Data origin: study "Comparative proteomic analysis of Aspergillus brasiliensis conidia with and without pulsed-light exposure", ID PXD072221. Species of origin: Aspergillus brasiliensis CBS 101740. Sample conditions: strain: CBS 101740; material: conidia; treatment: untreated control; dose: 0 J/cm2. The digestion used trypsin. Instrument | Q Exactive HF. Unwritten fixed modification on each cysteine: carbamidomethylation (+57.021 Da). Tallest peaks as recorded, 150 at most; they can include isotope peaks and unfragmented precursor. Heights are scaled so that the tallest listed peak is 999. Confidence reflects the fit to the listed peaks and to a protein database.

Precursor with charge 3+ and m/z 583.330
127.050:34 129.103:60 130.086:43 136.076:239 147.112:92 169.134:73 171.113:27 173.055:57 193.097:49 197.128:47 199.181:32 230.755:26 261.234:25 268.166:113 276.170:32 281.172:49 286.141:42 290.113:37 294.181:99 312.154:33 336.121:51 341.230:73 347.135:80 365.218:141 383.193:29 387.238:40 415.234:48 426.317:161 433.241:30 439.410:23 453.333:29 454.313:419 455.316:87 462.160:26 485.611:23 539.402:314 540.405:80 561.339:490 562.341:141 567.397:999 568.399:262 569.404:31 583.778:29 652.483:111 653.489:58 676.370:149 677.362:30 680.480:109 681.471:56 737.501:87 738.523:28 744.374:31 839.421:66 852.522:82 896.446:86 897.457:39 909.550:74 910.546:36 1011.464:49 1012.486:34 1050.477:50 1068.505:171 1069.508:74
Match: RIAIIIGDGYDPVAFK [very high]
Chemical formula: C82H130N20O22 | Explained intensity: 89% | Backbone bonds with an ion: 12 of 15 | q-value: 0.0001 | Precursor neutral mass: 1746.968 Da | Order taken from the database: R1-A3, P12-V13
Identified fragments: 129.103 = y1-18, 130.086 = y1-17, 136.076 = imm. Y, 147.112 = y1, 169.134 = int PV-28, 171.113 = int IG, 173.055 = int GD, 197.128 = int PV, 268.166 = int PVA, 276.170 = y2-18, 281.172 = y5^2+, 286.141 = int IGD, 294.181 = y2, 312.154 = int DPV, 336.121 = int DGY, 341.230 = b3, 365.218 = y3, 383.193 = int DPVA, 415.234 = int PVAF, 426.317 = a4, 454.313 = b4, 455.316 = b4 M+1, 539.402 = a5, 540.405 = a5 M+1, 561.339 = y5, 562.341 = y5 M+1, 567.397 = b5, 568.399 = b5 M+1, 569.404 = b5 M+2, 652.483 = a6, 653.489 = a6 M+1, 676.370 = y6, 680.480 = b6, 737.501 = b7, 839.421 = y7, 852.522 = b8, 896.446 = y8, 897.457 = y8 M+1, 909.550 = b9, 910.546 = b9 M+1, 1011.464 = y9, 1050.477 = y10-18, 1068.505 = y10, 1069.508 = y10 M+1